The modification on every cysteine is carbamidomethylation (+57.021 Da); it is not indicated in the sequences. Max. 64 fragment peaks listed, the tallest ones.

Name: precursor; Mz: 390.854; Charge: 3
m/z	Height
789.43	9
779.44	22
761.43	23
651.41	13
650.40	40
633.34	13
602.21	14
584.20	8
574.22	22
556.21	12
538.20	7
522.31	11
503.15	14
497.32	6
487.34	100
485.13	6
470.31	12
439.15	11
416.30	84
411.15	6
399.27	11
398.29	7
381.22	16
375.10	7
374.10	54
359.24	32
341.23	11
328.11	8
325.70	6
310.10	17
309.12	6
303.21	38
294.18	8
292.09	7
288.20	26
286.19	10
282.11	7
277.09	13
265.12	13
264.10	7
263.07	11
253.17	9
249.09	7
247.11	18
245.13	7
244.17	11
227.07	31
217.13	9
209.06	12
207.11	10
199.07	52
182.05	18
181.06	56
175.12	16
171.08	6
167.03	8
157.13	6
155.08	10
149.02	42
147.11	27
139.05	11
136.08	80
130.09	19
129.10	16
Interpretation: EDM(ox)EYALRK
Confidence: firm
PTMs: oxidation on M3
Formula: C49H79N13O18S
Theoretical neutral mass: 1169.5387 Da
Cleavages seen: 6 of 8
Protein match: Serine/arginine-rich splicing factor 9 (SRSF9, Q13242)
Residues: 156-164
Taxon: Homo sapiens
Precursor neutral mass: 1169.540 Da
Matched peaks: 129.10 (y1-H2O) | 130.09 (y1-NH3) | 136.08 (imm Y) | 147.11 (y1) | 227.07 (b2-H2O) | 244.17 (y4^2) | 249.09 (internal M(ox)E-CO) | 263.07 (internal DM(ox)) | 277.09 (internal M(ox)E) | 286.19 (y2-NH3) | 303.21 (y2) | 325.70 (y5^2) | 328.11 (b3-CH4SO) | 341.23 (internal ALR) | 374.10 (b3-H2O) | 381.22 (y6-H2O^2) | 398.29 (y3-H2O) | 399.27 (y3-NH3) | 416.30 (y3) | 470.31 (y4-NH3) | 487.34 (y4) | 503.15 (b4-H2O) | 650.40 (y5) | 761.43 (y6-H2O) | 779.44 (y6)

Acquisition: Sample species: Homo sapiens. Sample conditions: strain: HEK293T; material: cells; method: Q Exactive, data-dependent MS/MS. The proteins had been digested by trypsin. Precursor fragmentation: HCD.